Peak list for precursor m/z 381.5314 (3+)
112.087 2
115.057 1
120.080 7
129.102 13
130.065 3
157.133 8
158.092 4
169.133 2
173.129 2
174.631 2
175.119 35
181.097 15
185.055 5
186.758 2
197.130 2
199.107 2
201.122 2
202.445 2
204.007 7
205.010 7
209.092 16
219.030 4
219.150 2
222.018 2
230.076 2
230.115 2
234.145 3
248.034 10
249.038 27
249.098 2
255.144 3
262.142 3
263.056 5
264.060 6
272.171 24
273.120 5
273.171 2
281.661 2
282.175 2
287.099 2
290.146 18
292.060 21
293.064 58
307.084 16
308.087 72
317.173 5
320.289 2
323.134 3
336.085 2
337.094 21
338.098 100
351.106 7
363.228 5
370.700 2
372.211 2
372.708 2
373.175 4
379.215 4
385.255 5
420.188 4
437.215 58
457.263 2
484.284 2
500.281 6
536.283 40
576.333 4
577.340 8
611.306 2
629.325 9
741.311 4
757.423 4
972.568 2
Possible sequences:
* DNGVKEDIPR (confidence 0.90)
Elemental formula: C47H79N15O18
Calculated monoisotopic mass: 1141.5728 Da
Error: -0.3 ppm
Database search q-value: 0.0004
Order not fixed by the main ion series: D1-N2
Annotated peaks:
175.119 → y1
272.171 → y2
385.255 → y3
500.281 → y4
629.325 → y5
757.423 → y6
379.215 → y6++
457.263 → y8++
230.076 → b2
287.099 → b3
158.092 → y1-NH3
255.144 → y2-NH3
370.700 → y6-NH3++
741.311 → b7-NH3
112.087 → immonium R-NH3

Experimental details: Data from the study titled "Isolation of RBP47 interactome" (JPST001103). Taxon: Arabidopsis thaliana. Sample conditions: material: leaf; extract: anti-GFP immunoprecipitate, on-bead tryptic digest. The proteins had been digested by trypsin. Measured on LTQ Orbitrap.